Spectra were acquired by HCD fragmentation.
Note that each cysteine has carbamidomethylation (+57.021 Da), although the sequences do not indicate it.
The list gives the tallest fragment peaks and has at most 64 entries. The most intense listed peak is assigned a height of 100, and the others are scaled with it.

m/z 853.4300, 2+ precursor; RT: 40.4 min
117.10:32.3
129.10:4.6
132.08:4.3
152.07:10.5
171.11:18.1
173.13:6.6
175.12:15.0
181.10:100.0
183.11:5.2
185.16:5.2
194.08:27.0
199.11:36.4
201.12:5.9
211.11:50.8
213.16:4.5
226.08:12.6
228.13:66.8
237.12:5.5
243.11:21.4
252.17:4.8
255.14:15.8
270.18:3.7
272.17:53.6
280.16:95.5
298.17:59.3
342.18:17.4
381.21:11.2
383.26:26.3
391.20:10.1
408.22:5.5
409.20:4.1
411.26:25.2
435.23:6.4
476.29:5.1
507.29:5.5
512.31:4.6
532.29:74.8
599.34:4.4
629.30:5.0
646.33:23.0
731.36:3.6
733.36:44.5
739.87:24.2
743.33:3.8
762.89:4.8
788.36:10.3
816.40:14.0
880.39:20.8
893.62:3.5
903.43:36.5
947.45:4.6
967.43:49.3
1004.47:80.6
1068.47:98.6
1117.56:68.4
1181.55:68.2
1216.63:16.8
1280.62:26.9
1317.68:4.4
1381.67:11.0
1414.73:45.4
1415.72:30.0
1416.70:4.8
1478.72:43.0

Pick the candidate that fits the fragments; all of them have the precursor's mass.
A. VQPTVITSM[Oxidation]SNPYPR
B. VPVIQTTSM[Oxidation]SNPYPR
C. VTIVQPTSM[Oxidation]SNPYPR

The answer is A. Count the b and y ions that match: 15 for A, 9 for B and 10 for C.

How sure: very high, 99%
Peak assignments: 171.11 internal-PT-CO, 173.13 internal-TV-CO, 175.12 y1, 181.10 internal-PT-H2O, 183.11 internal-TV-H2O, 185.16 internal-VI-CO, 199.11 internal-PT, 201.12 internal-TV, 211.11 b2-NH3, 213.16 internal-VI, 228.13 b2, 255.14 y2-NH3, 272.17 y2, 280.16 internal-PTV-H2O, 298.17 internal-PTV, 408.22 b4-H2O, 409.20 b4-NH3, 411.26 internal-PTVI, 435.23 y3, 507.29 b5-H2O, 532.29 y4, 599.34 internal-PTVITS, 629.30 y5-NH3, 646.33 y5, 733.36 y6, 739.87 y13++, 816.40 y7-CH4SO, 880.39 y7, 903.43 y8-CH4SO, 967.43 y8, 1004.47 y9-CH4SO, 1068.47 y9, 1117.56 y10-CH4SO, 1181.55 y10, 1216.63 y11-CH4SO, 1280.62 y11, 1317.68 y12-CH4SO, 1381.67 y12, 1414.73 y13-CH4SO, 1478.72 y13